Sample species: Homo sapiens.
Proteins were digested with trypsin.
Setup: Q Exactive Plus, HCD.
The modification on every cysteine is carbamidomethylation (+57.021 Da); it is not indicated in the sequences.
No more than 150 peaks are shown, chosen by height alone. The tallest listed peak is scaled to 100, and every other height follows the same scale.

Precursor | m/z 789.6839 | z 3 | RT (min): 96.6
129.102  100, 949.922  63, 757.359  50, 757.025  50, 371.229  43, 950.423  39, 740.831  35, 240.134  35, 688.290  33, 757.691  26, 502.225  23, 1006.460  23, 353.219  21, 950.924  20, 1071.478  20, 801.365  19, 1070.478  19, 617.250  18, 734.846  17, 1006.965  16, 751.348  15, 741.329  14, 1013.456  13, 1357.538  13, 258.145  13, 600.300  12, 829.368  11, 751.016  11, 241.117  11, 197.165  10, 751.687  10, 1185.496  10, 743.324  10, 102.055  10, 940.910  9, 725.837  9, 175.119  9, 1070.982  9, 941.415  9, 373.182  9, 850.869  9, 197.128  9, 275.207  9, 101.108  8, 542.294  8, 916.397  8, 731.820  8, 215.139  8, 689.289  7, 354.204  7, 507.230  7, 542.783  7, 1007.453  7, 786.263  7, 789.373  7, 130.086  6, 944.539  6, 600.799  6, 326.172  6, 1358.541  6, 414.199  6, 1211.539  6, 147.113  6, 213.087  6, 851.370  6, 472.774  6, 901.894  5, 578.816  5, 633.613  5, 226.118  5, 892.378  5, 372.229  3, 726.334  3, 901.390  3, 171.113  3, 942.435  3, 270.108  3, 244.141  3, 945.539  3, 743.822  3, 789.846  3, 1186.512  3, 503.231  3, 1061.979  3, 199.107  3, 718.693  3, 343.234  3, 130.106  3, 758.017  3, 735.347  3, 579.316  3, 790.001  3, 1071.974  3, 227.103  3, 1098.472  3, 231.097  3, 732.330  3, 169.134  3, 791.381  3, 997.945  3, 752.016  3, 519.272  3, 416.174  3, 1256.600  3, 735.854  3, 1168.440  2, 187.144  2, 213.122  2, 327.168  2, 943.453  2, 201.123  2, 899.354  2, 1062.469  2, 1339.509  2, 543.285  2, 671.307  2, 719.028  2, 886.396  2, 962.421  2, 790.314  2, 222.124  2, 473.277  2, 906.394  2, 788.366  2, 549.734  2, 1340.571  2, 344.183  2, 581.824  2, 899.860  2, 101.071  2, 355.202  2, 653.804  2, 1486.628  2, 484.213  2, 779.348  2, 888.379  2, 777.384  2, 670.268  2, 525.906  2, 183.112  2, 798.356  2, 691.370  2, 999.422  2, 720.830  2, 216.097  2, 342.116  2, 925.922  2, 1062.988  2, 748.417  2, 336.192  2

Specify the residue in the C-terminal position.
Residue: arginine (R).

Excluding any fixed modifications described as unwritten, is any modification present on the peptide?
Yes. What should be reported: phosphorylation on S20.

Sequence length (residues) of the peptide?
A total of 21 residues.

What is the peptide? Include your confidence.
KELPTSQKGDDGPDIADEES(+79.97)R
Probability: 99%

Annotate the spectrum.
  949.922 y18-H3PO4^2+
  757.359 parent-H3PO4^3+ M+1
  757.025 parent-H3PO4^3+
  371.229 b3
  950.423 y18-H3PO4^2+ M+1
  240.134 b2-H2O
  688.290 y6-H3PO4
  757.691 parent-H3PO4^3+ M+2
  502.225 y4-H3PO4
  1006.460 y19-H3PO4^2+
  353.219 b3-H2O
  950.924 y18-H3PO4^2+ M+2
  1071.478 y10-H3PO4 M+1
  801.365 y7-H3PO4
  1070.478 y10-H3PO4
  617.250 y5-H3PO4
  734.846 b14^2+
  1006.965 y19-H3PO4^2+ M+1
  1013.456 b19^2+
  1357.538 y13-H3PO4
  258.145 b2
  600.300 b11^2+
  241.117 b2-NH3
  1185.496 y11-H3PO4
  743.324 y14-H3PO4^2+
  102.055 imm. E
  725.837 b14-H2O^2+
  175.119 y1
  373.182 y3-H3PO4
  850.869 y16-H3PO4^2+
  101.108 a1
  542.294 int(PTSQK)
  916.397 y8-H3PO4
  689.289 y6-H3PO4 M+1
  354.204 b3-NH3
  507.230 y9-H3PO4^2+
  542.783 b10^2+
  786.263 y6
  600.799 b11^2+ M+1
  326.172 int(PDI)
  1358.541 y13-H3PO4 M+1
  414.199 int(PTSQ)
  213.087 int(PD)
  851.370 y16-H3PO4^2+ M+1
  901.894 y17-H3PO4^2+ M+1
  372.229 b3 M+1
  726.334 b14-H2O^2+ M+1
  901.390 y17-H3PO4^2+
  171.113 int(PT-CO)
  270.108 int(DGP)
  244.141 y2-H3PO4
  743.822 y14-H3PO4^2+ M+1
  503.231 y4-H3PO4 M+1
  199.107 int(PT)
  343.234 a3
  735.347 b14^2+ M+1
  791.381 b15^2+
  416.174 int(KGDD)
  1256.600 b12
  735.854 b14^2+ M+2
  1168.440 y10
  899.354 y7
  543.285 b10^2+ M+1
  101.071 imm. Q
  216.097 int(SQ)
  342.116 y2